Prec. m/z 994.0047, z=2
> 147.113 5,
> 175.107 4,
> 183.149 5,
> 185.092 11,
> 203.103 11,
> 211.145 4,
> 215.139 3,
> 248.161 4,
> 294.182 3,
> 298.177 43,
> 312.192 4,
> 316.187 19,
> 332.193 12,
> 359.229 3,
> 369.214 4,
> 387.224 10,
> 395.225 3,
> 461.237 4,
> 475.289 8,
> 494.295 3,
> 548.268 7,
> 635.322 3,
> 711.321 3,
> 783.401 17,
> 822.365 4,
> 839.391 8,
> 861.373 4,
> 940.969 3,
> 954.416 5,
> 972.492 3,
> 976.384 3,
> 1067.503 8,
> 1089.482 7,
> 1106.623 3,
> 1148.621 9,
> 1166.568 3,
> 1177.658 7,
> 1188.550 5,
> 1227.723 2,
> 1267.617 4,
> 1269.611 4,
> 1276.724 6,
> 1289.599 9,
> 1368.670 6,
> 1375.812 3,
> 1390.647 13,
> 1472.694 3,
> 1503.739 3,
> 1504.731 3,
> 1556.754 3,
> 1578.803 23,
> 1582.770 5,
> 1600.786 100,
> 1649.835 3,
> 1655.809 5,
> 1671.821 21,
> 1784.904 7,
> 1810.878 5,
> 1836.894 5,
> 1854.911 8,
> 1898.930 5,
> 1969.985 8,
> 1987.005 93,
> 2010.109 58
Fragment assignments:
147.113 → y1 +K
332.193 → y3 +GQ
461.237 → y4 +E
548.268 → y5 +S
839.391 → y7 +QY
1089.482 → y9 +ID[Cation:Na]
1188.550 → y10 +V
1289.599 → y11 +T
1390.647 → y12 +T
1503.739 → y13 +L
1600.786 → y14 +P
1671.821 → y15 +A
1784.904 → y16 +L
203.103 → b2 +TT
316.187 → b3 +L
387.224 → b4 +A
1148.621 → b11
1655.809 → b15
822.365 → y7-NH3
1582.770 → y14-H2O
185.092 → b2-H2O
298.177 → b3-H2O
369.214 → b4-H2O
175.107 → a2
359.229 → a4
1987.005 → precursor
183.149 → int PL-CO
211.145 → int PL
215.139 → int TL
294.182 → int PLT-H2O
312.192 → int PLT
1504.731 → y13 isotope
Peptide: TTLAPLTTVIDQYSEGQK, carrying a sodium ion in place of a proton (+21.982 Da) at an undetermined site, probable
Protein match: Biotin carboxylase (SMACR_09567, A0A8S8ZG96)
Protein positions: 896-913
Neutral mass: 1985.995 Da

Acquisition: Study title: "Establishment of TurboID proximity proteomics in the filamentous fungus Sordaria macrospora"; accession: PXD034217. Sample source (organism): Sordaria macrospora. Recorded for this sample: material: mycelium; medium: Sordaria Westergaard's medium with 50 nM biotin and 40 mg/L arginine; time: 4 days growth; treatment: biotin boost 10 µM, 30 min; extract: biotin affinity purification (Strep-Tactin). Proteins were subjected to digestion with trypsin. The spectra were recorded on Q Exactive HF. Fragment peaks have been charge-reduced to 1+ wherever their charge could be determined.